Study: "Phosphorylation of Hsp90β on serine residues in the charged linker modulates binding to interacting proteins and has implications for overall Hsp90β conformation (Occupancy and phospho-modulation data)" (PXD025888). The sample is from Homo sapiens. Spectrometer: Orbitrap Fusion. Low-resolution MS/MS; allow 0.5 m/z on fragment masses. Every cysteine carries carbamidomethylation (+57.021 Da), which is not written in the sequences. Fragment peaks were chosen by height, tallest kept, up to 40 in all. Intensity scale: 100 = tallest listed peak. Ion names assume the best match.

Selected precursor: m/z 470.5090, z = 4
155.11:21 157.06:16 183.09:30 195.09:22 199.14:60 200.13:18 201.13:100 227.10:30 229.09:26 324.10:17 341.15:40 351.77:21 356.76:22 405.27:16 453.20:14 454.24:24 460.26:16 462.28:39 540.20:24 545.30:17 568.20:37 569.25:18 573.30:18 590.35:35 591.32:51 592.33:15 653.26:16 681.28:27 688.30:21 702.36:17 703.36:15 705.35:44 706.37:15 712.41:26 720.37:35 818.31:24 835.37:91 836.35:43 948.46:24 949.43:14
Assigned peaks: 155.11 y1 +K[Label:13C(6)15N(2)]; 405.27 y3 +HI; 720.37 y6 +EEG; 835.37 y7 +D; 948.46 y8 +L; 229.09 b2 +DL; 183.09 b3++ +K[Label:13C(6)15N(2)]; 705.35 b6 +PEN; 702.36 y6-H2O; 688.30 b6-NH3; 201.13 a2; 462.28 y4 or b4; 573.30 b5-H2O or y5-H2O; 591.32 y5 or b5; 818.31 y7-NH3 or b7; 706.37 b6 isotope; 836.35 y7 isotope; 949.43 y8 isotope
Sequence: DLK[Label:13C(6)15N(2)]PENILLDEEGHIK[Label:13C(6)15N(2)]
How sure: high, 99%
Modifications: a heavy SILAC label on K3 and a heavy SILAC label on K16
Formula: C70[13C]12H135N17[15N]4O28
Monoisotopic mass: 1878.0069 Da
Precursor error: -0.0 ppm
Bond coverage: 8 of 15
Neutral mass: 1878.007 Da
Order taken from the database: D1-L2, P4-N6, E11-G13, H14-I15